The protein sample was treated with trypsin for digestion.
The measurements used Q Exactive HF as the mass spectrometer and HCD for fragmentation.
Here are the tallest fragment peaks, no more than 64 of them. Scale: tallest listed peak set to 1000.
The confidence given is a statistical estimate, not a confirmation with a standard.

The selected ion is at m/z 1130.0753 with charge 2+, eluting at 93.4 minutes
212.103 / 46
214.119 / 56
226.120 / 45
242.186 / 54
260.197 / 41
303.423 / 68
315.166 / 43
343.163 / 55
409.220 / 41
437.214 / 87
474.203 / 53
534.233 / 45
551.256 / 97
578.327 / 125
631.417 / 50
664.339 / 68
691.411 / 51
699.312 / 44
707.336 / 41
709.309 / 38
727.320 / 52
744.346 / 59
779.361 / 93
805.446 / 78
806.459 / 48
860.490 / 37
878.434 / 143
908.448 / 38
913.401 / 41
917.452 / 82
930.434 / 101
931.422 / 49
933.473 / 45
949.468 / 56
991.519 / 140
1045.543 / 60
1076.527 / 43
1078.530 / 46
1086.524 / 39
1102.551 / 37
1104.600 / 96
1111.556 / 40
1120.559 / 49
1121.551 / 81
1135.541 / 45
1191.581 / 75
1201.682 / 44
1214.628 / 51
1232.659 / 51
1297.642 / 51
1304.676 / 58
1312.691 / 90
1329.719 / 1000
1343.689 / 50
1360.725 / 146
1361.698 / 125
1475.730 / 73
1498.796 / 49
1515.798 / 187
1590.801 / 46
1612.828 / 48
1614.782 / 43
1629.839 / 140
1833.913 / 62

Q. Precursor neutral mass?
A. A neutral mass of 2258.136 Da follows from (m/z − 1.00728) × 2.

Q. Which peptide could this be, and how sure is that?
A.
  VNESSLNWPQLE[+57.0215]NIGNFIK	0.90

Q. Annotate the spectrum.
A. 260.197: y2 +IK, 578.327: y5 +GNF, 691.411: y6 +I, 805.446: y7 +N, 991.519: y8 +E[+57.0215], 1104.600: y9 +L, 1232.659: y10 +Q, 1329.719: y11 +P, 1515.798: y12 +W, 1629.839: y13 +N, 214.119: b2 +VN, 343.163: b3 +E, 744.346: b7, 930.434: b8 +W, 242.186: y2-H2O, 1312.691: y11-NH3, 1612.828: y13-NH3, 727.320: b7-NH3, 913.401: b8-NH3, 315.166: a3, 1121.551: precursor-NH3²⁺, 226.120: int PQ

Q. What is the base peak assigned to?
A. m/z: 1329.719 | Ion: y11 | Description: the last 11 residues (PQLENIGNFIK), charge 1+

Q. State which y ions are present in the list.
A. y2, y5, y6, y7, y8, y9, y10, y11, y12 and y13.

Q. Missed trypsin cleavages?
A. Missed cleavages: none.

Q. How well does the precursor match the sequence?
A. We calculate m/z 1130.0738, so the error is +1.3 ppm.